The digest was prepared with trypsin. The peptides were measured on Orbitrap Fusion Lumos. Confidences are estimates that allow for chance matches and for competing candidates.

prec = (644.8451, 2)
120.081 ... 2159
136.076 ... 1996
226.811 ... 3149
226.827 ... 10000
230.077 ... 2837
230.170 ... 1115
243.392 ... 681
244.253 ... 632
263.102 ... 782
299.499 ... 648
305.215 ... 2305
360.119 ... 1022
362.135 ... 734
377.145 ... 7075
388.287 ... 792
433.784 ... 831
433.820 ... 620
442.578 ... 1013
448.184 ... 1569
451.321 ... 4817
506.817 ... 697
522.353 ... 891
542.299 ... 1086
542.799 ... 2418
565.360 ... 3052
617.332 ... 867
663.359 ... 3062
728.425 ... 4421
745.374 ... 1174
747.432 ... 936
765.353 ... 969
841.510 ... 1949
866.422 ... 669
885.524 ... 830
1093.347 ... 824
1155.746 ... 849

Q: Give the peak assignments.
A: imm. F 120.081, imm. Y 136.076, b2+ 230.077, int. DF 263.102, whole tag 305.215, b3-NH3+ 360.119, b3+ 377.145, b4+ 448.184, y1+ 451.321, y2+ 565.360, y3+ 728.425, y4+ 841.510

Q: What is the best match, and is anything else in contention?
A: NDFALYNK(+304.21)
ID confidence: secure

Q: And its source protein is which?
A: Fido domain-containing protein (Bd2033, Q6MLH7), residues 598 to 605.